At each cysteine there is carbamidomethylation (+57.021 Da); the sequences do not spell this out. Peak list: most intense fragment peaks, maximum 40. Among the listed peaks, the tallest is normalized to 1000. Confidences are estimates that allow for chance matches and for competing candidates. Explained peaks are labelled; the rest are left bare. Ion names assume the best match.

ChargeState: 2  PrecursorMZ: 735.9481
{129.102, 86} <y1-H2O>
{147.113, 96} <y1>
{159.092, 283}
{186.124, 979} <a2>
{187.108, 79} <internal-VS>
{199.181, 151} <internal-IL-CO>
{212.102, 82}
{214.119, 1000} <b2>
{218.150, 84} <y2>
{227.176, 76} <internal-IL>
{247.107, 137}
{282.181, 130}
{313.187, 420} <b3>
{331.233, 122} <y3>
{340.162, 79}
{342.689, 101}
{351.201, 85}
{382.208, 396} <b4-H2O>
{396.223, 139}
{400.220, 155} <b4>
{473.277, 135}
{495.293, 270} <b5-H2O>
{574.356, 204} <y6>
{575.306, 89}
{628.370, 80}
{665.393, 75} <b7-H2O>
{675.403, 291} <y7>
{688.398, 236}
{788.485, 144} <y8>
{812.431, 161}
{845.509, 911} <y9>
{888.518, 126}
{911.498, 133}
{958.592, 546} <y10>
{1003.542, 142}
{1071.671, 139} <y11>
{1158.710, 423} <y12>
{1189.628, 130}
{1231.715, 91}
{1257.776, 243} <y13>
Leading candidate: NVVSILGITGSVLAK
Estimated confidence: 99%
PTMs: none
Chemical formula: C66H119N17O20
Error: -0.1 ppm
Intensity explained: 74%
Source protein: HEAT repeat-containing protein 3 (HEATR3, Q7Z4Q2)
Taxon: Homo sapiens
Measured neutral mass: 1469.882 Da
Residues the ladder does not order: N1-V2, G10-V12

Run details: The sample was sourced from Homo sapiens. Ions fragmented via HCD.